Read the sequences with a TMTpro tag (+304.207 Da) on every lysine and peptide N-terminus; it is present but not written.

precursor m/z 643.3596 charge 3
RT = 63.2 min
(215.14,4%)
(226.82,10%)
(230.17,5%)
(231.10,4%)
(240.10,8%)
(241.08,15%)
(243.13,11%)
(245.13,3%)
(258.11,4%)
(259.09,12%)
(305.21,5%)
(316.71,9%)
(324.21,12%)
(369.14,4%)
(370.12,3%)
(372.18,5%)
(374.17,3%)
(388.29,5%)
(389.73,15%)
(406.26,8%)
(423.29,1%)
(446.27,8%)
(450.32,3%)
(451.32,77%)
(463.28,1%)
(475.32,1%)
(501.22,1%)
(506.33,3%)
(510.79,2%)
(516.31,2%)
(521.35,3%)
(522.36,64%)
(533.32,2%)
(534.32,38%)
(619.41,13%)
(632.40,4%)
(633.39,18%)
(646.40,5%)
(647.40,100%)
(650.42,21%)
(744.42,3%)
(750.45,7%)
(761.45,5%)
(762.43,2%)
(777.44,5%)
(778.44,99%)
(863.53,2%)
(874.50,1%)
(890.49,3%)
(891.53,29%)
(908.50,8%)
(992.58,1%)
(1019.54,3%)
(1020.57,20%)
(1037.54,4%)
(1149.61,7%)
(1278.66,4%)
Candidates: {"TQLMLEEEQAK": 0.99}
Bond coverage: 10 of 10
Order taken from the database: none
What each peak is: LE-CO internal 215.14 | EE-CO internal 231.10 | EQ-H2O internal 240.10 | EE-H2O internal 241.08 | LE internal 243.13 | LM internal 245.13 | EQ internal 258.11 | EE internal 259.09 | tag ion 305.21 | LEE internal 372.18 | MLE internal 374.17 | b1+ 406.26 | y1+ 451.32 | LEEE internal 501.22 | a2+ 506.33 | b2-H2O+ 516.31 | y2+ 522.36 | b2+ 534.32 | a3+ 619.41 | y3-H2O+ 632.40 | y3-NH3+ 633.39 | b3+ 647.40 | y3+ 650.42 | a4+ 750.45 | y4-H2O+ 761.45 | y4-NH3+ 762.43 | b4+ 778.44 | a5+ 863.53 | b5-NH3+ 874.50 | y5-H2O+ 890.49 | b5+ 891.53 | y5+ 908.50 | a6+ 992.58 | y6-H2O+ 1019.54 | b6+ 1020.57 | y6+ 1037.54 | b7+ 1149.61 | b8+ 1278.66

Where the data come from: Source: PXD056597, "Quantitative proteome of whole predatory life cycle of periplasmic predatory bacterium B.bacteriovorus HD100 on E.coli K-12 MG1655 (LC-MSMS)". Sample origin: Bdellovibrio bacteriovorus HD100. Recorded for this sample: strain: HD100 and K-12 MG1655; material: cell pellet; genotype: wild type; medium: Ca/HEPES buffer. The peptides result from digestion with trypsin. Which instrument? Orbitrap Fusion Lumos.